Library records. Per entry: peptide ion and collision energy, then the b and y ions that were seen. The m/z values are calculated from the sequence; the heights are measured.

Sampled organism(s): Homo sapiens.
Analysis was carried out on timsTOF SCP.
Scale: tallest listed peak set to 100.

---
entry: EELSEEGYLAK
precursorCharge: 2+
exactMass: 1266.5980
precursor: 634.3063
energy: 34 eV
mzs: [331.234, 372.177, 494.297, 551.319, 680.361, 809.404, 896.436, 1009.520]
intensities: [60, 71, 42, 85, 100, 56, 79, 45]
label: ["y3", "b3", "y4", "y5", "y6", "y7", "y8", "y9"]

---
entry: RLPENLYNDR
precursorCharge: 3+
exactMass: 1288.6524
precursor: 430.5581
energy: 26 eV
mzs: [270.192, 404.189, 462.215, 496.288, 558.278, 567.252, 567.283, 610.331, 680.336, 723.415]
intensities: [47, 61, 43, 100, 45, 75, 13, 45, 66, 33]
label: ["b2", "y3", "y7²⁺", "b4", "b9²⁺", "y4", "y9²⁺", "b5", "y5", "b6"]

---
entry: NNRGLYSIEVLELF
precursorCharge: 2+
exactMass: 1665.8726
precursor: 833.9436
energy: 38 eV
mzs: [279.170, 521.297, 555.300, 718.363, 918.479, 1047.522, 1146.590, 1259.674, 1388.717]
intensities: [12, 100, 74, 95, 75, 15, 64, 49, 48]
label: ["y2", "y4", "b5", "b6", "b8", "b9", "b10", "b11", "b12"]